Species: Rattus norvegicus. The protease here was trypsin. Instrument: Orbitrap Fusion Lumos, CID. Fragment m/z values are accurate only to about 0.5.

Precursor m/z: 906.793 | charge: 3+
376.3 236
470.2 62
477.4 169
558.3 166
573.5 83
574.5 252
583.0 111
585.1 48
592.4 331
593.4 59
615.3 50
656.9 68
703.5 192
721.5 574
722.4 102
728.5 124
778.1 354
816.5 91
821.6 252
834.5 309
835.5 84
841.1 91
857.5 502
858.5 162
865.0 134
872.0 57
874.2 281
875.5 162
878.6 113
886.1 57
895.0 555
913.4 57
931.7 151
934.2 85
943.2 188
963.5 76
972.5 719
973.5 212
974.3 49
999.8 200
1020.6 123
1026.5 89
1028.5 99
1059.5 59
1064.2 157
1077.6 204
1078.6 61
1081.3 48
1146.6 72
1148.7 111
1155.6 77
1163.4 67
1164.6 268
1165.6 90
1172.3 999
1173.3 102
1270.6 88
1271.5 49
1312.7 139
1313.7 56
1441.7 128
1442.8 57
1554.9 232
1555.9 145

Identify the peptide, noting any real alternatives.
[TMT6plex]-NTLGLEDPGGEEISGGELEDTK[TMT6plex]
Conf.: secure, 99%

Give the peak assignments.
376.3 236 y1
470.2 62 ?
477.4 169 y2
558.3 166 b3
573.5 83 ?
574.5 252 ?
583.0 111 y9^2+
585.1 48 ?
592.4 331 y3
593.4 59 y3 M+1
615.3 50 b4
656.9 68 b11^2+
703.5 192 ?
721.5 574 y4
722.4 102 y4 M+1
728.5 124 b5
778.1 354 b13^2+
816.5 91 y5-H2O or y14-H2O^2+
821.6 252 b14^2+
834.5 309 y5
835.5 84 y5 M+1
841.1 91 b15-H2O^2+
857.5 502 b6
858.5 162 b6 M+1
865.0 134 y15-H2O^2+
872.0 57 ?
874.2 281 y15^2+
875.5 162 ?
878.6 113 b16^2+
886.1 57 ?
895.0 555 ?
913.4 57 ?
931.7 151 y16^2+
934.2 85 b17-H2O^2+
943.2 188 b17^2+
963.5 76 y6
972.5 719 b7
973.5 212 b7 M+1
974.3 49 ?
999.8 200 b18^2+
1020.6 123 y7
1026.5 89 ?
1028.5 99 ?
1059.5 59 ?
1064.2 157 b19^2+
1077.6 204 y8
1078.6 61 y8 M+1
1081.3 48 y19^2+
1146.6 72 y9-H2O
1148.7 111 ?
1155.6 77 a10
1163.4 67 ?
1164.6 268 y9
1165.6 90 ?
1172.3 999 b21^2+
1173.3 102 ?
1270.6 88 ?
1271.5 49 ?
1312.7 139 b11
1313.7 56 b11 M+1
1441.7 128 b12
1442.8 57 b12 M+1
1554.9 232 b13
1555.9 145 b13 M+1